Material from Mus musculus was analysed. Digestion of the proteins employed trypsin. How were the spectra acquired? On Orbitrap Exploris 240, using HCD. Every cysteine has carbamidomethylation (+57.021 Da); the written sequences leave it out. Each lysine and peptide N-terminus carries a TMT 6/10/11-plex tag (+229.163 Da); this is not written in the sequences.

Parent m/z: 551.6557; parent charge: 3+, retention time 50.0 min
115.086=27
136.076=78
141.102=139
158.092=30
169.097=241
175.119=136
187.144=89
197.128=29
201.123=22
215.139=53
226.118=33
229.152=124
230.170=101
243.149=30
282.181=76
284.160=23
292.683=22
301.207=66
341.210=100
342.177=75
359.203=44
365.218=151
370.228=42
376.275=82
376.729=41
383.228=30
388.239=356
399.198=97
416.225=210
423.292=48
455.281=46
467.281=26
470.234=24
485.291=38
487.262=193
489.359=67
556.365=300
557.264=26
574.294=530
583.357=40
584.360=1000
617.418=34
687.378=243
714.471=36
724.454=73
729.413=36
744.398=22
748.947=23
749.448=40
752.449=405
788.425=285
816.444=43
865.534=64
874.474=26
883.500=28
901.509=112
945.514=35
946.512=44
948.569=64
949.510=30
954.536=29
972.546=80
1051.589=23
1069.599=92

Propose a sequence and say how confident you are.
ASPVPALTLSAGPSR (confident)

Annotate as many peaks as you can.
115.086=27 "n/a"
136.076=78 "n/a"
141.102=139 "int PA-CO"
158.092=30 "y1-NH3+"
169.097=241 "int PA"
175.119=136 "y1+"
187.144=89 "int LT-CO"
197.128=29 "int PV"
201.123=22 "int LS"
215.139=53 "int LT"
226.118=33 "int AGP"
229.152=124 "n/a"
230.170=101 "intact tag"
243.149=30 "n/a"
282.181=76 "int PAL"
284.160=23 "int SPV"
292.683=22 "n/a"
301.207=66 "b1+"
341.210=100 "n/a"
342.177=75 "y3-NH3+"
359.203=44 "y3+"
365.218=151 "int PVPA"
370.228=42 "b2-H2O+"
376.275=82 "n/a"
376.729=41 "n/a"
383.228=30 "int PALT"
388.239=356 "b2+"
399.198=97 "y4-NH3+"
416.225=210 "y4+"
423.292=48 "n/a"
455.281=46 "n/a"
467.281=26 "b3-H2O+"
470.234=24 "y5-NH3+"
485.291=38 "b3+"
487.262=193 "y5+"
489.359=67 "n/a"
556.365=300 "a4+"
557.264=26 "y6-NH3+"
574.294=530 "y6+"
583.357=40 "n/a"
584.360=1000 "b4+"
617.418=34 "n/a"
687.378=243 "y7+"
714.471=36 "n/a"
724.454=73 "a6+"
729.413=36 "n/a"
744.398=22 "n/a"
748.947=23 "n/a"
749.448=40 "n/a"
752.449=405 "b6+"
788.425=285 "y8+"
816.444=43 "n/a"
865.534=64 "b7+"
874.474=26 "n/a"
883.500=28 "y9-H2O+"
901.509=112 "y9+"
945.514=35 "n/a"
946.512=44 "n/a"
948.569=64 "b8-H2O+"
949.510=30 "n/a"
954.536=29 "y10-H2O+"
972.546=80 "y10+"
1051.589=23 "y11-H2O+"
1069.599=92 "y11+"

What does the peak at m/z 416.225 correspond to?
The m/z 416.225 peak is y4+, meaning the last 4 residues (GPSR), charge 1+.

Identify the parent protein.
Cadherin-16 (Cdh16, O88338), residues 661 to 675.

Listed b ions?
b1, b2, b3, b4, b6 and b7.